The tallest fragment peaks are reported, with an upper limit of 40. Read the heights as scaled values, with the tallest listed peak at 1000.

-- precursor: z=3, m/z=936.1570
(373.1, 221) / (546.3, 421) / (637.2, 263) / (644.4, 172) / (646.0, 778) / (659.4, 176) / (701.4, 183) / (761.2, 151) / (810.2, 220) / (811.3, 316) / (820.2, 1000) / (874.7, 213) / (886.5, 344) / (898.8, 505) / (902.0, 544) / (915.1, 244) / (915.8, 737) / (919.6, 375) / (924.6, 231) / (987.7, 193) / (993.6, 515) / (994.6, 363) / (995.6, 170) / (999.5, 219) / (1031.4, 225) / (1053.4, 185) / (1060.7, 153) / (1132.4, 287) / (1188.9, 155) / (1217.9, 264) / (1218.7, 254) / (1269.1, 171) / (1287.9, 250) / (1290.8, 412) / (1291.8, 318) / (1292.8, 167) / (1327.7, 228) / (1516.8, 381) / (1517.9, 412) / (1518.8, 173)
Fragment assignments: y3 373.1 | y8 993.6 | y11(2+) 646.0 | y14(2+) 810.2 | y17(2+) 987.7 | y18(2+) 1031.4 | b5 546.3 | b10 1060.7 | b11 1188.9 | b12 1287.9 | b12(2+) 644.4 | b14 1516.8 | b21(2+) 1132.4 | b22(2+) 1217.9 | y24(3+) or b17-H2O(2+) 898.8 | y11 or y23(2+) 1290.8 | y8+i 994.6 | b14+i 1517.9
Putative IDs: {"LLDFGSLSNLQVTQPTVGMNFK[Carbamyl]TPR": 0.40}

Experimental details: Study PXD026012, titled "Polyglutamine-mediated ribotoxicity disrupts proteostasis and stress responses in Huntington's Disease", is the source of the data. The study covers Homo sapiens and Mus musculus. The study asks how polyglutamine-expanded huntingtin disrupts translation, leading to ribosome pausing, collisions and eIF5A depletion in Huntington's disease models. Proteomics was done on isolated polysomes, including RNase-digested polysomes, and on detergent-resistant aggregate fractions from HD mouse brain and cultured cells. The proteins underwent trypsin digestion. Fragments were measured at unit resolution, so match them within 0.5 m/z.